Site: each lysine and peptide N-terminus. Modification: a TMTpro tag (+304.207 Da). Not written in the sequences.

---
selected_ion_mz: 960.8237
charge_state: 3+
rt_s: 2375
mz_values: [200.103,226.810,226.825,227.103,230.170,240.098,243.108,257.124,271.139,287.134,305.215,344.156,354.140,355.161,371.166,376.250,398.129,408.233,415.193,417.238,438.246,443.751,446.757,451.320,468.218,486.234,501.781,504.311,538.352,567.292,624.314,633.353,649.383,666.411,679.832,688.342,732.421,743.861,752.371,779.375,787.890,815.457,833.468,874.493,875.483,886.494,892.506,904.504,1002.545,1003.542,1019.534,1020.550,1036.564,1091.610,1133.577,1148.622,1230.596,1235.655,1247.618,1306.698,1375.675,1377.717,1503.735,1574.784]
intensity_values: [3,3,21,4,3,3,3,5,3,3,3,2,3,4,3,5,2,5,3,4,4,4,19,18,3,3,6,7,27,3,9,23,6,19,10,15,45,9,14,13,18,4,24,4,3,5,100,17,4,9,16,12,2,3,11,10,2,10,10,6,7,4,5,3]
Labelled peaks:
y1 +K	451.320
y2 +S	538.352
y3 +Q	666.411
y5 +PE	892.506
y5++	446.757
y7 +AQ	1091.610
y8 +G	1148.622
y9 +S	1235.655
y10 +A	1306.698
y11 +A	1377.717
b1 +A	376.250
b2 +Q	504.311
b3 +E	633.353
b4 +V	732.421
b5 +T	833.468
b6 +A	904.504
b7 +D	1019.534
b8 +N	1133.577
b9 +N	1247.618
b10 +Q	1375.675
b11 +Q	1503.735
b12 +A	1574.784
y3-NH3	649.383
y5-H2O	874.493
y5-NH3	875.483
y5-NH3++	438.246
y6-H2O	1002.545
y6-NH3	1003.542
y6-H2O++	501.781
b5-H2O	815.457
b6-H2O	886.494
b9-NH3	1230.596
int(QA)	200.103
int(PE)	227.103
int(NQ)	243.108
int(QQ)	257.124
int(QAA)	271.139
int(AASG)	287.134
int(SGAQ)	344.156
int(QPE)	355.161
int(NQQ)	371.166
tag ion	305.215
Peptide: AQEVTADNNQQAASGAQPEQSK (0.99)
Mods: only the fixed ones; Theoretical neutral mass: 2879.4506 Da; Mass error: -0.5 ppm; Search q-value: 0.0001; Order not fixed by the main ion series: A16-Q17, P18-E19

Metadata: Peptides were produced with trypsin as the protease. Analysis was carried out on Orbitrap Fusion Lumos.